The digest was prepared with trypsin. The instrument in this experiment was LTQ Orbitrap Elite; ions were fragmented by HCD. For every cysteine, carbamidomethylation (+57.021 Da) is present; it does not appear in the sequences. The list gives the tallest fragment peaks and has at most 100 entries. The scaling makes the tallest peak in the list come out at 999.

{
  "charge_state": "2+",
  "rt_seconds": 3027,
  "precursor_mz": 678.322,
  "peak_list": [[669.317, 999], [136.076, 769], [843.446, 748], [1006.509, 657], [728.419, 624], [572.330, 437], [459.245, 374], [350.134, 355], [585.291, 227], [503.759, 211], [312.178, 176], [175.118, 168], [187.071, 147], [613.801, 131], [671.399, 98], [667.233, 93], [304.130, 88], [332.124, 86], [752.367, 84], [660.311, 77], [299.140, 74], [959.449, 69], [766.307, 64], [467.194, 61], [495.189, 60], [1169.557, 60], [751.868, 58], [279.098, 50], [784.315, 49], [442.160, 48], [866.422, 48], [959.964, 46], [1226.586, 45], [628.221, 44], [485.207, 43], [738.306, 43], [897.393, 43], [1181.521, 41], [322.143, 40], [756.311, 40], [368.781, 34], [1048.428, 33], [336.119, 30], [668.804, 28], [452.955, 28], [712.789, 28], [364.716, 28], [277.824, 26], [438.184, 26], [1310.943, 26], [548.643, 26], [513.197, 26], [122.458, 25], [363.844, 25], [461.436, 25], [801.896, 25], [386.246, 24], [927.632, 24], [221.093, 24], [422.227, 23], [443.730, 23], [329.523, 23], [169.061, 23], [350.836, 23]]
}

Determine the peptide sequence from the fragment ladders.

The precursor, m/z 678.322 with charge state 2+, has neutral mass 1354.629 Da.

Starting from water plus a proton (19.018), the y series reads from the C-terminus:
y1 175.118: +156.100 = R
y2 312.178: +137.060 = H
y3 459.245: +147.067 = F
y4 572.330: +113.085 = L/I
y5 671.399: +99.069 = V
y6 728.419: +57.020 = G
y7 843.446: +115.027 = D
y8 1006.509: +163.063 = Y
y10 1226.586: +220.077 = maybe G + Y; order not shown
Last y ion to whole peptide (MH+): 129.05 = E

The b-ion series, read from the N-terminus, with a start of 1.007 (one proton):
b(n) 187.071: +186.064 = maybe W, or A + D, or E + G; order not shown
b(n) 350.134: +163.063 = Y
b(n) 513.197: +163.063 = Y
b(n) 628.221: +115.024 = D
b(n) 784.315: +156.094 = maybe R, or G + V; order not shown
b(n) 897.393: +113.078 = L/I
b(n) 1181.521: +284.128 = maybe F + H; order not shown
Delta (MH+ - H2O - last b): 156.11 = R

Joining the ladders at b 187.071 and y 1226.586: 57.01 = G

Peptide: EGYYDGVIFHR | calculated mass: 1354.631 Da. Telling L from I takes more than these masses.

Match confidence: near certain, 99%
Ion assignments:
136.08  Y immonium
169.06  b2-18
175.12  y1
187.07  b2
221.09  int. GY
279.10  int. YD
312.18  y2
322.14  a3
332.12  b3-18
336.12  int. YDG
350.13  b3
364.72  y6^2
422.23  y7^2
442.16  int. YYD
459.25  y3
495.19  b4-18
503.76  y8^2
513.20  b4
572.33  y4
585.29  y9^2
613.80  y10^2
628.22  b5
667.23  b6-18
669.32  p-18^2
671.40  y5
728.42  y6
766.31  b7-18
784.32  b7
843.45  y7
897.39  b8
1006.51  y8
1181.52  b10
1226.59  y10